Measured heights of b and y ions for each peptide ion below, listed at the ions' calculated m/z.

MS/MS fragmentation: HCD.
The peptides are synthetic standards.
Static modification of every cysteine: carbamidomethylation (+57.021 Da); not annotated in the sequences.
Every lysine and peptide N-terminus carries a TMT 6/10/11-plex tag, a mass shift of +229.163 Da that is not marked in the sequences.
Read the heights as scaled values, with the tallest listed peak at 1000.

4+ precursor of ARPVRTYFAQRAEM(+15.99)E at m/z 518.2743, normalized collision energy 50
148.060;855 y1
229.158;1000 b2^2
270.515;275 b5^3
295.096;43 y2
301.207;580 b1
304.198;130 b6^3
327.218;159 b4^2
358.552;130 b7^3
405.269;116 b5^2
407.575;362 b8^3
431.254;377 b9^3
457.308;87 b2
473.940;884 b10^3
525.974;87 b11^3
537.325;188 b7^2
610.859;217 b8^2
646.377;522 b9^2
653.430;101 b4
710.407;478 b10^2

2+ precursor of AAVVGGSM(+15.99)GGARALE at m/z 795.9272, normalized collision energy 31
148.060;30 y1
261.145;60 y2
301.207;570 b1
372.244;700 b2
471.313;1000 b3
488.283;70 y4
559.320;20 y5
570.381;700 b4
616.341;60 y6
627.403;190 b5
630.340;280 b12^2
665.859;140 b13^2
673.363;130 y7
684.424;110 b6
722.401;410 b14^2
771.456;110 b7
907.430;20 y9
918.492;50 b8
964.452;60 y10
975.513;20 b9
1021.473;270 y11
1103.572;20 b11
1120.542;190 y12
1219.610;80 y13
1290.647;100 y14

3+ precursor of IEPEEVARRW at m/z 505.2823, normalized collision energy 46
205.097;20 y1
343.254;500 b1
344.206;40 y5^2
361.198;80 y2
408.727;50 y6^2
472.297;1000 b2
521.775;100 y8^2
569.350;60 b3
698.392;160 b4
827.435;70 b5
1042.543;20 y8

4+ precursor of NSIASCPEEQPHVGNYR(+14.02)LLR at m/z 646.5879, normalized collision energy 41
175.119;490 y1
288.203;90 y2
344.213;210 b1
381.224;80 y9^3
401.287;90 y3
431.245;1000 b2
453.269;90 y7^2
502.804;180 y8^2
544.329;930 b3
571.333;280 y9^2
615.366;970 b4
619.859;910 y10^2
683.889;200 y11^2
702.398;520 b5
748.410;240 y12^2
812.931;140 y13^2
861.458;390 y14^2
862.429;340 b6
905.532;70 y7
1004.600;50 y8
1088.524;40 b8

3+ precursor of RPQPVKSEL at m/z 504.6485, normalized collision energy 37
132.102;195 y1
193.639;293 b1^2
242.166;122 b2^2
306.195;390 b3^2
348.177;73 y3
354.721;146 b4^2
386.271;415 b1
404.256;146 b5^2
451.281;293 y6^2
483.324;878 b2
563.837;49 y8^2
582.885;146 b6^2
611.383;195 b3
705.434;1000 y4
708.435;98 b4
804.503;268 y5
807.504;195 b5
901.556;708 y6
1126.667;146 y8

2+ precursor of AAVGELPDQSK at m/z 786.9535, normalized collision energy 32
301.207;390 b1
372.244;600 b2
376.276;220 y1
402.227;20 y5^2
458.769;10 y6^2
463.308;190 y2
471.313;510 b3
528.334;160 b4
591.366;700 y3
657.377;730 b5
706.393;60 y4
770.461;650 b6
803.446;1000 y5
867.514;10 b7
916.530;250 y6
982.541;330 b8
1045.573;60 y7
1102.594;350 y8
1110.599;50 b9
1197.631;40 b10
1201.663;140 y9
1272.700;140 y10